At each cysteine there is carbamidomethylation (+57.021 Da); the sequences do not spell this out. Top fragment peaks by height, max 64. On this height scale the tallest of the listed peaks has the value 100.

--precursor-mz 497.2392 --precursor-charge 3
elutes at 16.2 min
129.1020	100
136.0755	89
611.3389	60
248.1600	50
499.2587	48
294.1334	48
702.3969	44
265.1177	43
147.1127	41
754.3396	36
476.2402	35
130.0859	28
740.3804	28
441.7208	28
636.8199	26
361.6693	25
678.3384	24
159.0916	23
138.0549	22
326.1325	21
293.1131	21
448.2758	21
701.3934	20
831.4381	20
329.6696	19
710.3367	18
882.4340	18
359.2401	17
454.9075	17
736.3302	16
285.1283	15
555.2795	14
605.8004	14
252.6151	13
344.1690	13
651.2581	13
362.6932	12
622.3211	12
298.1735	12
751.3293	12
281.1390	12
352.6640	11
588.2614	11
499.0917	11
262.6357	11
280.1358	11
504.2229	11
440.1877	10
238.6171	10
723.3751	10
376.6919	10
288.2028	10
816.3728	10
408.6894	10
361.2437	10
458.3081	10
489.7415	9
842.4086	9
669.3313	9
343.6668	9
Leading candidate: AM[+15.9949]REM[+15.9949]VEYSLTK
Certainty: 0.99
Other candidates: none
PTMs: oxidation on M2 and oxidation on M5
Error: +0.3 ppm
Matched intensity: 37%
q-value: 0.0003
Neutral mass: 1488.696 Da
Stretches of unproven order: A1-E4
Fragment assignments: 147.1127 (y1), 248.1600 (y2), 361.2437 (y3), 448.2758 (y4), 611.3389 (y5), 740.3804 (y6), 504.2229 (b4), 252.6151 (b4++), 651.2581 (b5), 326.1325 (b5++), 440.1877 (b7++), 129.1020 (y1-H2O), 130.0859 (y1-NH3), 136.0755 (imm Y)

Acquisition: Sample details: material: biological traces on historical clothing; extract: SDS-PAGE single band, trypsin digest. Proteolysis was carried out with trypsin. These spectra were measured on Orbitrap Astral.